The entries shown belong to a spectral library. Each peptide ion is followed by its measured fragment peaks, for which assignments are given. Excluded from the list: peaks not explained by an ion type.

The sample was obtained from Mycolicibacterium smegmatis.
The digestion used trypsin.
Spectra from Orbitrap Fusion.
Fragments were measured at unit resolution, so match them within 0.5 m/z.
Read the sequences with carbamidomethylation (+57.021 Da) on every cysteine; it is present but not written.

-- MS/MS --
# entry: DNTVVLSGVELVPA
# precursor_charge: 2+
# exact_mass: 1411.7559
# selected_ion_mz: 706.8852
mz & RA & ion \\
187.19 & 100 & y2 \\
213.11 & 3 & b2-NH3 \\
230.13 & 6 & b2 \\
286.19 & 5 & y3 \\
313.03 & 15 & b3-H2O \\
331.24 & 6 & b3 \\
399.26 & 4 & y4 \\
412.23 & 11 & b4-H2O \\
430.21 & 7 & b4 \\
511.27 & 4 & b5-H2O \\
512.24 & 5 & b5-NH3 \\
529.31 & 7 & b5 \\
624.52 & 3 & b6-H2O \\
642.42 & 3 & b6 \\
768.45 & 3 & b8-H2O \\
769.40 & 3 & b8-NH3 \\
770.41 & 2 & b8-NH3 iso1 \\
786.52 & 2 & b8 \\
997.48 & 3 & b10-NH3 \\
Probability: 99%

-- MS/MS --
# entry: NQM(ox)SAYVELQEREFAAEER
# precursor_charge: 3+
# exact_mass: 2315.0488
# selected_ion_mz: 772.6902
mz & RA & ion \\
136.10 & 24 & imm. Y \\
158.06 & 5 & y1-NH3 \\
175.16 & 32 & y1 \\
215.13 & 7 & a2 \\
226.12 & 19 & b2-NH3 \\
243.07 & 30 & b2 \\
304.19 & 29 & y2 \\
390.11 & 10 & b3 \\
504.43 & 25 & y4 or y8^2 \\
568.96 & 5 & y9^2 \\
575.20 & 5 & y5 \\
689.46 & 30 & y11^2 \\
754.08 & 44 & y12^2 \\
803.60 & 70 & y13^2 \\
884.87 & 48 & y14^2 \\
920.74 & 58 & y15^2 \\
964.17 & 100 & y16^2 \\
1037.70 & 25 & y17^2 \\
Probability: 99%

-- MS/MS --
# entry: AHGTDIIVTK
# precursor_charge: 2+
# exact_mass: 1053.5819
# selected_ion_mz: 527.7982
mz & RA & ion \\
129.09 & 25 & y1-H2O \\
147.16 & 36 & y1 \\
181.16 & 36 & a2 \\
209.21 & 100 & b2 \\
230.17 & 18 & y2-H2O \\
248.22 & 57 & y2 \\
266.11 & 10 & b3 \\
329.19 & 4 & y3-H2O \\
330.17 & 4 & y3-NH3 \\
347.22 & 23 & y3 \\
460.42 & 9 & y4 \\
482.20 & 15 & b5 \\
492.41 & 47 & y9^2 \\
573.48 & 12 & y5 \\
577.25 & 6 & b6-H2O \\
595.35 & 29 & b6 \\
596.32 & 6 & b6 iso1 \\
680.40 & 6 & a7 \\
688.45 & 4 & y6 \\
690.46 & 6 & b7-H2O \\
708.37 & 33 & b7 \\
709.41 & 8 & b7 iso1 \\
771.47 & 2 & y7-H2O \\
772.44 & 4 & y7-NH3 \\
807.47 & 9 & b8 \\
828.53 & 6 & y8-H2O \\
846.53 & 45 & y8 \\
847.50 & 14 & y8 iso1 \\
908.54 & 2 & b9 \\
Probability: 99%